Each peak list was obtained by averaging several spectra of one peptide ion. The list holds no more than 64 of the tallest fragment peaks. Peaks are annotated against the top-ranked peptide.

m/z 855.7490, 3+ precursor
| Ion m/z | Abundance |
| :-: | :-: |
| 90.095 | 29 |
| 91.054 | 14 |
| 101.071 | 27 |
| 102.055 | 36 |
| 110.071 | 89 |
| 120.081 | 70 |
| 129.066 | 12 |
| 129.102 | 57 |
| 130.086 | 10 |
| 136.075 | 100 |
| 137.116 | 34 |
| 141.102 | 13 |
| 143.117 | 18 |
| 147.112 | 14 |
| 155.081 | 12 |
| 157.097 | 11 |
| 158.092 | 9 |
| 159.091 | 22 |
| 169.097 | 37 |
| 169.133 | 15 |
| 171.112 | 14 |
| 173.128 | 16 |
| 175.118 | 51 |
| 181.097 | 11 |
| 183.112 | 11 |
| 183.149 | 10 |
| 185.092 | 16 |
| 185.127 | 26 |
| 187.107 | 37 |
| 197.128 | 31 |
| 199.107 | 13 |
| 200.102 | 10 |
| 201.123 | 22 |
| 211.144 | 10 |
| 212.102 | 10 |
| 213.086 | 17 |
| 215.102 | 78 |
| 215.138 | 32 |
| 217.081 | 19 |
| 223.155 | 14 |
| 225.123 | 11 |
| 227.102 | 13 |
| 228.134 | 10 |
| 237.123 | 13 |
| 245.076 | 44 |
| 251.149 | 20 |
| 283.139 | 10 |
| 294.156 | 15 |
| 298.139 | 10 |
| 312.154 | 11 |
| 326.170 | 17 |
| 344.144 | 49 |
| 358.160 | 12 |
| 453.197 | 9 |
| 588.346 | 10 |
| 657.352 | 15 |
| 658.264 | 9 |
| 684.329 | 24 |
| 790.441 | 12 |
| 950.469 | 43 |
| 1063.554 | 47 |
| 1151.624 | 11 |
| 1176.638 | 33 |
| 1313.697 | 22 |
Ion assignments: 175.118: y1 +R; 588.346: y5; 790.441: y7 +TT; 950.469: y8 +C(+57.02); 1063.554: y9 +I; 1176.638: y10 +L; 1313.697: y11 +H; 657.352: y11 2+; 215.102: b2 +VN(+0.98); 344.144: b3 +E; 158.092: y1-NH3; 187.107: a2; 294.156: int(GVH); 358.160: int(N(+0.98)EI); 102.055: imm(E); 110.071: imm(H); 136.075: imm(Y)
Proposed sequence: VN(+0.98)EIETYMDGVHLIC(+57.02)TTAKVDR
How sure: strong, 90%
Chemical formula: C109H177N29O38S2
Monoisotopic mass: 2564.2251 Da
Taxon: Escherichia coli
Order not fixed by the main ion series: V1-N2, I4-V11, A18-D21

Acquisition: The sample was prepared from Escherichia coli. The peptide ions were fragmented by HCD.